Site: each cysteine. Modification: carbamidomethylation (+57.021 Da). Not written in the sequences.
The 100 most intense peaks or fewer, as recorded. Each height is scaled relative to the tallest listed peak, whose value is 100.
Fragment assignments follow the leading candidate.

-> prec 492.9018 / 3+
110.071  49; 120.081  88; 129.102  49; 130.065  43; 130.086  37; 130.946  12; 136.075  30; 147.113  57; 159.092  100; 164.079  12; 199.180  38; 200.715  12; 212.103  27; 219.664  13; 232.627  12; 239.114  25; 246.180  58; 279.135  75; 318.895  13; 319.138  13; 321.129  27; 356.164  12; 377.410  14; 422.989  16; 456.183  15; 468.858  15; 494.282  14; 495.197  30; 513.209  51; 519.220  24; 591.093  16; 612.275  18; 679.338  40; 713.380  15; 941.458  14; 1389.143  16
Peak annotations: y1 (147.113), y2 (246.180), y6 (679.338), b3 (456.183), b4 (513.209), b5 (612.275), y1-H2O (129.102), y1-NH3 (130.086), b4-H2O (495.197), int(GNF) (319.138), immonium H (110.071), immonium F (120.081), immonium W (159.092)
Peptide: [Acetyl]-EFHGVWGNFDVK
Match confidence: 85%
Elemental formula: C70H93N17O19 | Monoisotopic mass: 1475.6834 Da | Error: +0.1 ppm | Share of listed intensity explained: 55% | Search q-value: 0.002 | Precursor neutral mass: 1475.684 Da | Residues the ladder does not order: E1-H3, G7-D10

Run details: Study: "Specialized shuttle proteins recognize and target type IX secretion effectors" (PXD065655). Derived from Flavobacterium johnsoniae. The sample: strain: CJ1827 (streptomycin-resistant derivative of ATCC 17061); material: cell lysate; medium: Casitone Yeast Extract (CYE); extract: anti-GFP co-immunoprecipitation after DSSO cross-linking. The peptides come from proteins digested with trypsin. Measurements were performed with Q Exactive Plus as the instrument. Peaks come from MaxQuant's processed lists, in which most multiply charged fragments are given as 1+.